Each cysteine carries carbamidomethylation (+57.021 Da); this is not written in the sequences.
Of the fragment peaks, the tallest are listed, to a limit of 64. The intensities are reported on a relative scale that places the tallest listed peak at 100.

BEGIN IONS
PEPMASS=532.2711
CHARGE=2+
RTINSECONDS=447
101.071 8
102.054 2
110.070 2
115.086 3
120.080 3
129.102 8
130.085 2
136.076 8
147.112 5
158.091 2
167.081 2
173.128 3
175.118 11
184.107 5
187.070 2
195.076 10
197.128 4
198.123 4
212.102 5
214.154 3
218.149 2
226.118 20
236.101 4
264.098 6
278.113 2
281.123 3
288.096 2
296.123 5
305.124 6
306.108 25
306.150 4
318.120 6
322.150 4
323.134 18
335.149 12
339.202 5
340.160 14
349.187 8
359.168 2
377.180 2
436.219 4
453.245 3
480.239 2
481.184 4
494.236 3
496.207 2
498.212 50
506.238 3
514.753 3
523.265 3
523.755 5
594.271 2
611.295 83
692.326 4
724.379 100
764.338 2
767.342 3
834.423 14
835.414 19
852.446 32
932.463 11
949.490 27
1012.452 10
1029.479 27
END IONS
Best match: NPQILYCR (firm)
Mods: only the fixed ones; Elemental formula: C46H74N14O13S; Error: -0.4 ppm; Intensity explained: 68%; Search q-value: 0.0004; Observed mass: 1062.528 Da
Identified fragments: 724.379: y5, 611.295: y4, 498.212: y3, 949.490: y7, 226.118: PQ internal, 835.414: y6-NH3, 323.134: b3-NH3, 340.160: b3, 335.149: y2, 932.463: y7-NH3, 175.118: y1, 195.076: b2-NH3, 101.071: immonium Q, 136.076: immonium Y, 318.120: y2-NH3, 184.107: a2, 212.102: b2, 339.202: PQI internal, 523.755: parent-NH3^2, 306.150: y4^2, 481.184: y3-NH3, 198.123: PQ-CO internal, 436.219: b4-NH3, 322.150: b3-H2O, 523.265: parent-H2O^2, 453.245: b4, 158.091: y1-NH3, 594.271: y4-NH3

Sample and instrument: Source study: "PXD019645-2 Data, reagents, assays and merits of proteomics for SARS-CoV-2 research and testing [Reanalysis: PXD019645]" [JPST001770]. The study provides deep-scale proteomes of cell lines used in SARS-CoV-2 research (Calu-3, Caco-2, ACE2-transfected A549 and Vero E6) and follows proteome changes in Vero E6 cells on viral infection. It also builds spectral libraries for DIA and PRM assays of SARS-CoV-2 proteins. The digest was prepared with trypsin. MS instrument: Orbitrap Fusion Lumos.